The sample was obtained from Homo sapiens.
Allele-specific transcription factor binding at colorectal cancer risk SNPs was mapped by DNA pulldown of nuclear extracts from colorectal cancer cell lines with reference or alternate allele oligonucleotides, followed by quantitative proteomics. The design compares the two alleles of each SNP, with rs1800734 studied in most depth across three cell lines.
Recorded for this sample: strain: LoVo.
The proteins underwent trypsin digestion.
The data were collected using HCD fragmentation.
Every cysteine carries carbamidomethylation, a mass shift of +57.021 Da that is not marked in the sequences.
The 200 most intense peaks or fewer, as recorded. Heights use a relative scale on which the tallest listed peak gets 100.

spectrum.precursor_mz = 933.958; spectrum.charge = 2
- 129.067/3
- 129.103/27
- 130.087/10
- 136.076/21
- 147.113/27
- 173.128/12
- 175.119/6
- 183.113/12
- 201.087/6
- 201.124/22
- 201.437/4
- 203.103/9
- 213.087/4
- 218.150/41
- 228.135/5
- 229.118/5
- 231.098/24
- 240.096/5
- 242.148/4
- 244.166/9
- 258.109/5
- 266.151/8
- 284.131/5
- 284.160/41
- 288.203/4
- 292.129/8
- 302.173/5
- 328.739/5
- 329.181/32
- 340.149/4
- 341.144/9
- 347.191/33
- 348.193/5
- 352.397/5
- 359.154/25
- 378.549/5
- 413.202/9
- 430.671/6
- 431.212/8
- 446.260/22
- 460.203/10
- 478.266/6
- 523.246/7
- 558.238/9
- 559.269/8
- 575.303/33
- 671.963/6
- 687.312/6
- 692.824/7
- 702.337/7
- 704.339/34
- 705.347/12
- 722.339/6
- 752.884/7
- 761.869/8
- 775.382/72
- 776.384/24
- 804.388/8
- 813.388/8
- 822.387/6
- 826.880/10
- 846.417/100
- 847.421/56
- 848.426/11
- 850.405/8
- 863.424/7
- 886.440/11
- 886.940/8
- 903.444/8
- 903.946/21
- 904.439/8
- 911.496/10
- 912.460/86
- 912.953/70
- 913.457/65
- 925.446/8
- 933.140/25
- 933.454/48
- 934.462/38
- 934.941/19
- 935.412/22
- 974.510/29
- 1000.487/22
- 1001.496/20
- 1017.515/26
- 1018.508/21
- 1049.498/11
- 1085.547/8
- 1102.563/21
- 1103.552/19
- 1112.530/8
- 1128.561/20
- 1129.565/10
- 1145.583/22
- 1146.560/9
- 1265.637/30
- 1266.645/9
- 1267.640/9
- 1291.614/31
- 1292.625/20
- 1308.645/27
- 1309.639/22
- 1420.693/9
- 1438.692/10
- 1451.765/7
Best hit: VTTEQYQK[Carbamyl]AAEEVEAK (prob. 0.99)
Modified residues: carbamylation on K8
Chemical formula: C79H127N21O31
Calculated mass: 1865.9007 Da
Share of listed intensity explained: 56%
Matched peaks: 129.103 y1-H2O, 130.087 y1-NH3, 136.076 imm(Y), 147.113 y1, 173.128 a2, 183.113 b2-H2O, 201.087 int. AE, 201.124 b2, 203.103 int. TT, 213.087 int. TE-H2O, 218.150 y2, 229.118 int. EV, 231.098 int. TE, 240.096 int. EQ-H2O, 258.109 int. EQ, 284.160 b3-H2O, 292.129 int. QY, 302.173 b3, 329.181 y3-H2O, 341.144 int. TEQ-H2O, 347.191 y3, 348.193 y3 iso1, 359.154 int. TEQ, 413.202 b4-H2O, 431.212 b4, 446.260 y4, 460.203 int. TTEQ, 559.269 b5, 575.303 y5, 687.312 y6-NH3, 704.339 y6, 705.347 y6 iso1, 722.339 b6, 775.382 y7, 776.384 y7 iso1, 846.417 y8, 847.421 y8 iso1, 848.426 y8 iso2, 850.405 b7, 925.446 precursor-NH3^2, 1000.487 y9-NH3, 1001.496 y9-NH3 iso1, 1017.515 y9, 1128.561 y10-NH3, 1129.565 y10-NH3 iso1, 1145.583 y10, 1291.614 y11-NH3, 1292.625 y11-NH3 iso1, 1308.645 y11, 1309.639 y11 iso1